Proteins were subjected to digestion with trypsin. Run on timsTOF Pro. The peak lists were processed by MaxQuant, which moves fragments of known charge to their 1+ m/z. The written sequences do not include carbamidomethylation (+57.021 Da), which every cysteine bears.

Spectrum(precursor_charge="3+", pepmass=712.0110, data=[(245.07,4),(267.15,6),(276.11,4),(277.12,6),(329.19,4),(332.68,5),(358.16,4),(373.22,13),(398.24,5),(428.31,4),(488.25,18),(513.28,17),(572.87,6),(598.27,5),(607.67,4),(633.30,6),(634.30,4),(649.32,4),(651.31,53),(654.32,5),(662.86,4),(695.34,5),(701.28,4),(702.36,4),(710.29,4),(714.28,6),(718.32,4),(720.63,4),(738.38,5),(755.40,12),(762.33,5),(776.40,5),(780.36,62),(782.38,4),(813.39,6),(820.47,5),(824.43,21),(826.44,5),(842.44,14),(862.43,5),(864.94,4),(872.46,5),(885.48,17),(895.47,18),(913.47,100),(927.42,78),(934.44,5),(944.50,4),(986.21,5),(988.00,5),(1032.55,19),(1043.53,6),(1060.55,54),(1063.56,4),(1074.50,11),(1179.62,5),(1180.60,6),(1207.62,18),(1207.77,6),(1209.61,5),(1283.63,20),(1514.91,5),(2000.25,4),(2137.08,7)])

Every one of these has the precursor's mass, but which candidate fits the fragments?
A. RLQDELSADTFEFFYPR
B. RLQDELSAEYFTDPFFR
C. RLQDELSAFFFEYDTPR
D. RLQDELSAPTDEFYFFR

Pick C, RLQDELSAFFFEYDTPR.

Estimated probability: 0.99
Peak labels:
277.12  FE internal
358.16  DEL internal
373.22  y(3)
398.24  b(3)
488.25  y(4)
513.28  b(4)
633.30  y(5)-H2O
651.31  y(5)
738.38  b(6)-NH3
755.40  b(6)
762.33  y(6)-H2O
780.36  y(6)
824.43  b(7)-H2O
842.44  b(7)
895.47  b(8)-H2O
913.47  b(8)
927.42  y(7)
1032.55  a(9)
1043.53  b(9)-NH3
1060.55  b(9)
1074.50  y(8)
1207.62  b(10)